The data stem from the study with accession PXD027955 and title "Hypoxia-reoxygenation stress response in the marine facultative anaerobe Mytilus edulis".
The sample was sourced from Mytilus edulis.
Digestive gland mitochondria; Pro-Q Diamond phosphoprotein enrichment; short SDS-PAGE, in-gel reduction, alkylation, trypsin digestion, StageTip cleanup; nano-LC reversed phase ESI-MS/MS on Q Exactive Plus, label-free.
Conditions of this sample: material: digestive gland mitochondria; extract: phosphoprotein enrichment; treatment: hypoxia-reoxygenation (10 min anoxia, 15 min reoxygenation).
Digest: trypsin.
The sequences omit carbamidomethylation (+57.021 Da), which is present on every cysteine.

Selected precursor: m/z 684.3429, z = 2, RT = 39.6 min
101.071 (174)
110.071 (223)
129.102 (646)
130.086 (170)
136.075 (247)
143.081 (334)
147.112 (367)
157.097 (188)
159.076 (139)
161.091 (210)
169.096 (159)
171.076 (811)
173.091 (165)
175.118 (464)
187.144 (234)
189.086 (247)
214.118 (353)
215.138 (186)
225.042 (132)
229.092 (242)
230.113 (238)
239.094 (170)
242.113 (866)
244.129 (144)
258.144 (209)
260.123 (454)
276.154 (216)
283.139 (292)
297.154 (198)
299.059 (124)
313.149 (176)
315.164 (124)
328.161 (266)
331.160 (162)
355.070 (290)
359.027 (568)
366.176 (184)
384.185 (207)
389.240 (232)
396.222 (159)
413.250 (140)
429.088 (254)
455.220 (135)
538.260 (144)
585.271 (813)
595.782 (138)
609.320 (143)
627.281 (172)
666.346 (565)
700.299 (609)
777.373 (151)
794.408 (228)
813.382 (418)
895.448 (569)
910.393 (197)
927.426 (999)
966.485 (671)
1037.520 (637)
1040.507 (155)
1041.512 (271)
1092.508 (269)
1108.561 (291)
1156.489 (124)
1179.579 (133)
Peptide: TSAAAATQGGYLEK
Estimated confidence: confident
Modifications: none; Molecular formula: C58H94N16O22; Backbone bonds with an ion: 11 of 13
Peak assignments:
  147.112 y1
  276.154 y2
  389.240 y3
  609.320 y5
  666.346 y6
  794.408 y7
  895.448 y8
  966.485 y9
  1037.520 y10
  1108.561 y11
  189.086 b2
  260.123 b3
  331.160 b4
  129.102 y1-H2O
  130.086 y1-NH3
  258.144 y2-H2O
  777.373 y7-NH3
  171.076 b2-H2O
  242.113 b3-H2O
  313.149 b4-H2O
  384.185 b5-H2O
  455.220 b6-H2O
  161.091 a2
  143.081 AA internal
  159.076 SA internal
  173.091 AT internal
  214.118 AAA internal
  230.113 TQ internal
  244.129 AAT internal
  315.164 AAAT internal
  101.071 immonium Q
  136.075 immonium Y